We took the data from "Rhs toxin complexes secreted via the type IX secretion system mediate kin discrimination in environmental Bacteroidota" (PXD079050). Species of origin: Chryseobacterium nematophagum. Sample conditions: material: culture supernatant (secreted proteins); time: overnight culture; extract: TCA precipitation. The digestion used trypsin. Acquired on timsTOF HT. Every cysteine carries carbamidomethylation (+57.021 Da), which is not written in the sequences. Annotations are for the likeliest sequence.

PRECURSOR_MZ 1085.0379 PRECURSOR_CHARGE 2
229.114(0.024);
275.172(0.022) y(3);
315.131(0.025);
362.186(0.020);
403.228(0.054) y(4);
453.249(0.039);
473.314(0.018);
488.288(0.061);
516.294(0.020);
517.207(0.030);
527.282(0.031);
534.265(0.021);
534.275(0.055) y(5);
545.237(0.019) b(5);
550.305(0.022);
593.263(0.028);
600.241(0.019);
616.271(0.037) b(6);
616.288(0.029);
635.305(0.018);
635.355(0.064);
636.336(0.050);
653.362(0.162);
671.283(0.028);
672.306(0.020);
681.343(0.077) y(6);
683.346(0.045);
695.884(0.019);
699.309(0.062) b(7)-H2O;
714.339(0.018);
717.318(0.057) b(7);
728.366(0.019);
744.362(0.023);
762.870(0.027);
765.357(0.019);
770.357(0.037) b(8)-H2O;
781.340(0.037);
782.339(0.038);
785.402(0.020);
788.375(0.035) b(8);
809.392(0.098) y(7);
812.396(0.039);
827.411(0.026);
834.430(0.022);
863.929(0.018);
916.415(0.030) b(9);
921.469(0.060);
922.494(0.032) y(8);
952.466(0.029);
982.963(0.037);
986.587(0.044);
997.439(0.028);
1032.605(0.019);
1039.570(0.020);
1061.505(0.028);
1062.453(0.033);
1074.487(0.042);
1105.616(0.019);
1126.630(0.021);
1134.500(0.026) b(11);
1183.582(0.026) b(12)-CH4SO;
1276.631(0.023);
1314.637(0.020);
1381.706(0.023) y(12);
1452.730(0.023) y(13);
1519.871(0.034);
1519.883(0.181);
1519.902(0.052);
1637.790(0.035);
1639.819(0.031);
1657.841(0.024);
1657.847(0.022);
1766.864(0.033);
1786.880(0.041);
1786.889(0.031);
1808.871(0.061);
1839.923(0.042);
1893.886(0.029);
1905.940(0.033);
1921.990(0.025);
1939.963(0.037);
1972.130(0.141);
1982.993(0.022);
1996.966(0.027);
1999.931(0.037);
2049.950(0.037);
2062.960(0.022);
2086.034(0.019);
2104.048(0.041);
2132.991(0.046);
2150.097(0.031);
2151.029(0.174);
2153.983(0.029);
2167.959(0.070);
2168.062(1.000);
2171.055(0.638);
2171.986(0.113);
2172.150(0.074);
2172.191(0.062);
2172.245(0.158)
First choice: VAMQDATAQM(ox)ALLQFMQAGK
Estimated confidence: very likely
Chemical formula: C92H153N25O29S3; Monoisotopic mass: 2168.0428 Da; Mass error: +8.5 ppm; Cleavages seen: 12 of 19; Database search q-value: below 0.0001; Order not shown by the fragments: V1-D5, M10-A11, A18-K20